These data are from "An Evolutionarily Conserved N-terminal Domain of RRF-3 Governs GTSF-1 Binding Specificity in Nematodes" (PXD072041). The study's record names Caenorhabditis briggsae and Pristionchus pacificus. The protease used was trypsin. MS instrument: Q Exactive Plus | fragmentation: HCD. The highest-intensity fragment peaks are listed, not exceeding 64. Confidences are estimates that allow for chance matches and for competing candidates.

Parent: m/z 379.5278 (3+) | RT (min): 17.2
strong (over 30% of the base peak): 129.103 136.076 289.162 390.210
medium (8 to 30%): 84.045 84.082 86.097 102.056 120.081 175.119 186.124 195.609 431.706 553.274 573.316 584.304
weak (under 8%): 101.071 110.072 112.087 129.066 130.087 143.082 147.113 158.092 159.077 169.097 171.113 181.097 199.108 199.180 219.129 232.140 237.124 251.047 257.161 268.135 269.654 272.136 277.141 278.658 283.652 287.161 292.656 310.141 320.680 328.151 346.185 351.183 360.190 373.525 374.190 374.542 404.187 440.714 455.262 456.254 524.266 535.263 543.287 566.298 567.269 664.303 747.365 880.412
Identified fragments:
175.119  y1 +R
232.140  y2 +G
289.162  y3 +G
390.210  y4 +T
195.609  y4 2+
553.274  y5 +Y
277.141  y5 2+
880.412  y8 +PTE
440.714  y8 2+
129.066  b2 +AG
257.161  b3 +K
455.262  b5 +PT
584.304  b6 +E
292.656  b6 2+
747.365  b7 +Y
374.190  b7 2+
158.092  y1-NH3
272.136  y3-NH3
535.263  y5-H2O
268.135  y5-H2O 2+
664.303  y6-H2O
431.706  y8-H2O 2+
524.266  y10-H2O 2+
120.081  b3-H2O 2+
169.097  b4-NH3 2+
219.129  b5-H2O 2+
566.298  b6-H2O
283.652  b6-H2O 2+
101.071  a2
373.525  parent-H2O 3+
159.077  TG internal
171.113  PT-CO internal
181.097  PT-H2O internal
186.124  GK internal
199.108  PT internal
310.141  PTE-H2O internal
328.151  PTE internal
84.045  imm(E-H2O)
84.082  imm(K-NH3)
102.056  imm(E)
112.087  imm(R-NH3)
136.076  imm(Y)
Best candidate: AGKPTEYTGGR
Confidence: very high
Mods: none; Monoisotopic mass: 1135.5622 Da; Matched intensity: 76%; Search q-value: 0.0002; Precursor neutral mass: 1135.562 Da; Residues whose order the peaks leave open: A1-G2, P4-T5